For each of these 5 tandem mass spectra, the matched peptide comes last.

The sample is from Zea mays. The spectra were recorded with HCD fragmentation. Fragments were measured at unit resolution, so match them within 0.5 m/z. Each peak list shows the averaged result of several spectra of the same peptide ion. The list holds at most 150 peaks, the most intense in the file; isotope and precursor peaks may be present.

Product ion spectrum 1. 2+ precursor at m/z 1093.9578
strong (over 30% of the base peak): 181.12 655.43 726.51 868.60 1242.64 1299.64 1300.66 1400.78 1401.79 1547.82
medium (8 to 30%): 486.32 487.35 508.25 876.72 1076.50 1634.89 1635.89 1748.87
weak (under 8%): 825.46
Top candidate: YC(+57.02)DGGSFTGDGSDAAAGLYFR (probable, 90%)
Modified residues: carbamidomethylation on C2; Molecular formula: C94H131N25O34S; Matched intensity: 82%
Peaks accounted for: 655.43 = y5+; 726.51 = y6+; 868.60 = y8+; 1242.64 = y12+; 1299.64 = y13+; 1300.66 = y13+ 13C; 1400.78 = y14+; 1401.79 = y14+ 13C; 1547.82 = y15+; 1634.89 = y16+; 1635.89 = y16+ 13C; 1748.87 = y18+

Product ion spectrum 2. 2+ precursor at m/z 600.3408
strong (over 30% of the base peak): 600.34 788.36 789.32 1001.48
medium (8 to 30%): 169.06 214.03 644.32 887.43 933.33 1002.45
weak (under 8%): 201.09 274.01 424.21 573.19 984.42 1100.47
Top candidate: VVNVGSTPGITR (probable, 90%)
Modified residues: none; Molecular formula: C51H90N16O17; Matched intensity: 73%
Peaks accounted for: 644.32 = y6+; 788.36 = y8+; 789.32 = y8+ 13C; 887.43 = y9+; 984.42 = y10-NH3+; 1001.48 = y10+; 1002.45 = y10+ 13C; 1100.47 = y11+

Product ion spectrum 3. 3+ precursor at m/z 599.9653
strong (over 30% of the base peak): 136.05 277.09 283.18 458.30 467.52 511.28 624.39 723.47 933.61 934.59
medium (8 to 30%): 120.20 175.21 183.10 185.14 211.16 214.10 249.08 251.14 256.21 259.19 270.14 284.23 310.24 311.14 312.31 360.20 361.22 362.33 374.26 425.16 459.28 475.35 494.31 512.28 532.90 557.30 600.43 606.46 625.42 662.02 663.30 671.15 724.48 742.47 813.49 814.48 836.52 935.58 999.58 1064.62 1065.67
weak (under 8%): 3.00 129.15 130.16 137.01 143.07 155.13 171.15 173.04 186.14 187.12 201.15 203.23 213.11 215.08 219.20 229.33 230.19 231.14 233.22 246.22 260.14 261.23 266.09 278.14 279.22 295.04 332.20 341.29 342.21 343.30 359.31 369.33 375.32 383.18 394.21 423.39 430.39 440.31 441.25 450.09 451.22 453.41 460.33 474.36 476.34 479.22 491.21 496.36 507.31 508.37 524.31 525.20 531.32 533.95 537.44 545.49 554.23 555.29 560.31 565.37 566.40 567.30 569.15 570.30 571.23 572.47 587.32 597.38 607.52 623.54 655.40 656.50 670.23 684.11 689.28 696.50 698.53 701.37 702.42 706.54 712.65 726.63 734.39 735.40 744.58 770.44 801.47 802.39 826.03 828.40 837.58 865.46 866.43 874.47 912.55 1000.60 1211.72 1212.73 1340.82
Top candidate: YFM(+15.99)EFMPIVLHQAR (confident, 99%)
Modified residues: oxidation on M3; Molecular formula: C84H124N20O20S2; Matched intensity: 49%
Peaks accounted for: 120.20 = imm F; 136.05 = imm Y; 175.21 = y1+; 246.22 = y2+; 256.21 = y4++; 283.18 = a2+; 374.26 = y3+; 375.32 = y3+ 13C; 458.30 = b3+; 459.28 = b3+ 13C; 467.52 = y8++; 494.31 = y4-NH3+; 511.28 = y4+; 512.28 = y4+ 13C; 532.90 = y9++; 587.32 = b4+; 606.46 = y10++ or y5-H2O+; 624.39 = y5+; 625.42 = y5+ 13C; 662.02 = y11-H2O++; 671.15 = y11++; 723.47 = y6+; 724.48 = y6+ 13C; 734.39 = b5+; 836.52 = y7+; 837.58 = y7+ 13C; 865.46 = b6+; 866.43 = b6+ 13C; 933.61 = y8+; 934.59 = y8+ 13C; 1064.62 = y9+; 1065.67 = y9+ 13C; 1211.72 = y10+; 1212.73 = y10+ 13C; 1340.82 = y11+

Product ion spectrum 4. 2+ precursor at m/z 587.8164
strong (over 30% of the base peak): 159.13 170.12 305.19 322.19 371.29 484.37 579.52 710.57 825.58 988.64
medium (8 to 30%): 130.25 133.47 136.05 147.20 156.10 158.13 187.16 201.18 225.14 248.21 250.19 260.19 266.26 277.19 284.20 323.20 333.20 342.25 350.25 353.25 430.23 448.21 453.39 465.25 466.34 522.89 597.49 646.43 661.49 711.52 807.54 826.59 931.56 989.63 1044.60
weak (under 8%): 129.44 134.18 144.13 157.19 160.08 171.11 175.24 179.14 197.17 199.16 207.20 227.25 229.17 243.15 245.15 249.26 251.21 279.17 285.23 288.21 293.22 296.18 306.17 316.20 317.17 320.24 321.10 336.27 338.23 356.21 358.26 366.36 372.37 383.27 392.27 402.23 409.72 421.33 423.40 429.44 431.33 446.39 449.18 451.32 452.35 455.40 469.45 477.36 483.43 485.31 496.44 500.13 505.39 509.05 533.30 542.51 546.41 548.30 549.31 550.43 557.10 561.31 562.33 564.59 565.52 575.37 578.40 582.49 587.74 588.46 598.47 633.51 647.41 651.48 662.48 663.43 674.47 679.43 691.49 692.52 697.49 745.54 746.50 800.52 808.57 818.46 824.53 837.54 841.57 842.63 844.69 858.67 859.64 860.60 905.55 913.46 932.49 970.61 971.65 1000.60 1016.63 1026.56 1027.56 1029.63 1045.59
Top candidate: WYDLIISHK (confident, 99%)
Modified residues: none; Molecular formula: C57H83N13O14; Matched intensity: 40%
Peaks accounted for: 130.25 = y1-NH3+; 136.05 = imm Y; 147.20 = y1+; 266.26 = y2-H2O+; 284.20 = y2+; 322.19 = a2+; 350.25 = b2+; 353.25 = y3-H2O+; 371.29 = y3+; 372.37 = y3+ 13C; 465.25 = b3+; 466.34 = y4-H2O+; 484.37 = y4+; 485.31 = y4+ 13C; 578.40 = b4+; 597.49 = y5+; 598.47 = y5+ 13C; 691.49 = b5+; 692.52 = y6-H2O+; 710.57 = y6+; 711.52 = y6+ 13C; 807.54 = y7-H2O+; 825.58 = y7+; 826.59 = y7+ 13C; 970.61 = y8-H2O+; 988.64 = y8+; 989.63 = y8+ 13C

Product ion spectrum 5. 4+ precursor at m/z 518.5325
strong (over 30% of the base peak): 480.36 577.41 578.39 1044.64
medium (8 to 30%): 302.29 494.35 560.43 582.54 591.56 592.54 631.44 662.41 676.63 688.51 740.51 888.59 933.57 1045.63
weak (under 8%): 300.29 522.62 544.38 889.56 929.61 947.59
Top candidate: VTHPTLAPAHLQDLPGFTR (probable, 90%)
Modified residues: none; Molecular formula: C94H147N27O26; Matched intensity: 44%
Peaks accounted for: 480.36 = y4+; 560.43 = y5-NH3+; 577.41 = y5+; 631.44 = b6-H2O+; 676.63 = y12++; 888.59 = b9+; 933.57 = y8+